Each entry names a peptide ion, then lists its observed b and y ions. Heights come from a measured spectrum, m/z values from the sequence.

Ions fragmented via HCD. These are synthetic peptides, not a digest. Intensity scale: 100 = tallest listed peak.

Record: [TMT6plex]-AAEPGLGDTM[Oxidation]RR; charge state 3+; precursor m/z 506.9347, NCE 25
290.155 100 y4^2
501.287 100 b3
509.759 100 y9^2
940.494 33 b8

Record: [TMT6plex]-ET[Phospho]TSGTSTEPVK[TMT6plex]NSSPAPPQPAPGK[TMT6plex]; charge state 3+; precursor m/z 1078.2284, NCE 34
265.679 4 y3^2
359.213 19 b1
376.276 22 y1
462.279 3 y7^2
510.806 71 y8^2
530.350 100 y3
540.227 8 b2
594.851 4 y10^2
601.387 5 y4
698.440 82 y5
728.307 3 b4
826.498 4 y6
878.942 5 b12^2
917.533 11 y14^2
923.551 17 y7
935.964 4 b13^2
1015.594 18 y16^2
1020.604 84 y8
1091.641 3 y9
1107.041 14 b17^2
1188.694 16 y10
1203.498 3 b9
1253.189 4 y21^2
1268.123 5 b20^2
1275.726 6 y11
1347.229 7 y23^2

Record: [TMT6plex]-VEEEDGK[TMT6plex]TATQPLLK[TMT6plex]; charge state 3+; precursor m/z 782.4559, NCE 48
329.239 76 b1
376.276 100 y1
458.281 54 b2
489.360 51 y2
587.324 26 b3
602.444 12 y3
623.340 10 b7^2
673.864 8 b8^2
699.497 40 y4
709.382 5 b9^2
716.366 18 b4
759.906 4 b10^2
823.935 4 b11^2
831.393 42 b5
888.415 11 b6